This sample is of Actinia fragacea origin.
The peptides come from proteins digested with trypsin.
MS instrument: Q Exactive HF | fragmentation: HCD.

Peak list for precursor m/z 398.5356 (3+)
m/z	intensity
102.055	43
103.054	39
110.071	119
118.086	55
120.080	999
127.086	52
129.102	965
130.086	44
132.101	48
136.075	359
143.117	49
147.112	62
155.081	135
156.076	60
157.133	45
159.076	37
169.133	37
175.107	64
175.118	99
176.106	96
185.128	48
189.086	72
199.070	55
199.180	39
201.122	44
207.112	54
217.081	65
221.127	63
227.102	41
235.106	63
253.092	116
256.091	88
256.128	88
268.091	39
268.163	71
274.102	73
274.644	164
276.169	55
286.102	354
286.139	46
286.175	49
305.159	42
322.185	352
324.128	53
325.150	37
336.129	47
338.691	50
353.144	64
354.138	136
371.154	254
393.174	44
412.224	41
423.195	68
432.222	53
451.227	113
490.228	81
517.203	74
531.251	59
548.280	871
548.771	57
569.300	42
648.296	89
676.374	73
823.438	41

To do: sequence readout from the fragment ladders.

From precursor m/z 398.5356 and charge 3+, the neutral mass comes to 1192.585 Da.

y ions in order from the C-terminus, measured from water plus a proton (19.018):
y1 175.118: +156.100 = R
y2 322.185: +147.067 = F
y3 451.227: +129.042 = E
y4 548.280: +97.053 = P
y5 676.374: +128.094 = K
y6 823.438: +147.064 = F
Taking the last y ion from MH+ leaves 370.15 = residues not identified by this step

Beginning at a proton (1.007), read the b ions from the N-terminus:
b2 155.081: +154.074 = a mass that would fit G + P
b3 256.128: +101.047 = T
b4 371.154: +115.026 = D

Result: [154.074 Da]TDFKPEFR, incomplete where a mass is shown.

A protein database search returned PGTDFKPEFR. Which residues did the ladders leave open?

154.074 = PG (calculated 154.074)
Its calculated mass is 1192.588 Da, and the precursor gives 1192.585.

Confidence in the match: high
Fragment assignments: imm(E) at 102.055, imm(F) at 120.080, a2 at 127.086, b2 at 155.081, internal-GT at 159.076, y1 at 175.118, internal-TD-28 at 189.086, internal-TD-18 at 199.070, internal-TD at 217.081, internal-PE at 227.102, internal-GTD-18 at 256.091, b3 at 256.128, internal-GTD at 274.102, y4^2 at 274.644, internal-FK at 276.169, y2-17 at 305.159, y2 at 322.185, y5^2 at 338.691, b4-18 at 353.144, b4 at 371.154, y6^2 at 412.224, y3 at 451.227, y4-17 at 531.251, y4 at 548.280, y9^2 at 548.771, y5 at 676.374, y6 at 823.438